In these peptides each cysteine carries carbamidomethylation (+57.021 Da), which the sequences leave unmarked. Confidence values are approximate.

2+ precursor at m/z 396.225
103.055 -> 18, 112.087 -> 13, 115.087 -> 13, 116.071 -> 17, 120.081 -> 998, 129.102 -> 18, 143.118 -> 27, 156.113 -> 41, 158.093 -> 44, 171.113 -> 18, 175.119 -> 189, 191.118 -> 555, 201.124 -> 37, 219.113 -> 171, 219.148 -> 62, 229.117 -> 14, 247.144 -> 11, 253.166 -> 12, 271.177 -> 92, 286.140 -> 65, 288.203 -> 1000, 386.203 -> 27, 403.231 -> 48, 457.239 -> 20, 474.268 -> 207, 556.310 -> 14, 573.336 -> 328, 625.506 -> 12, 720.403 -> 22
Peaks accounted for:
| m/z | ion |
|---|---|
| 175.119 | y1 |
| 288.203 | y2 |
| 403.231 | y3 |
| 474.268 | y4 |
| 573.336 | y5 |
| 720.403 | y6 |
| 219.113 | b2 |
| 158.093 | y1-NH3 |
| 271.177 | y2-NH3 |
| 386.203 | y3-NH3 |
| 457.239 | y4-NH3 |
| 556.310 | y5-NH3 |
| 191.118 | a2 |
| 143.118 | int(VA-CO) |
| 171.113 | int(VA) |
| 201.124 | int(DL-CO) |
| 219.148 | int(FV-CO) |
| 229.117 | int(DL) |
| 247.144 | int(FV) |
| 286.140 | int(VAD) |
| 112.087 | Imm-R-NH3 |
| 120.081 | Imm-F |
Peptide: AFVADLR
How sure: 0.99
Mods: none | Molecular formula: C36H58N10O10 | Theoretical neutral mass: 790.4337 Da | Intensity explained: 97% | Cleavages seen: 6 of 6 | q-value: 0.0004 | Neutral mass: 790.435 Da

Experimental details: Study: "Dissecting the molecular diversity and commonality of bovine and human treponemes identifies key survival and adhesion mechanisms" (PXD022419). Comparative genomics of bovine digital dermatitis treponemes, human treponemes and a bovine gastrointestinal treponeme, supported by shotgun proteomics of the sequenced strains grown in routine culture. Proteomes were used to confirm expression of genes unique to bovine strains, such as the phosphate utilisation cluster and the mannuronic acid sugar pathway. Peptides were produced with trypsin as the protease. Mass spectrometer: Q Exactive.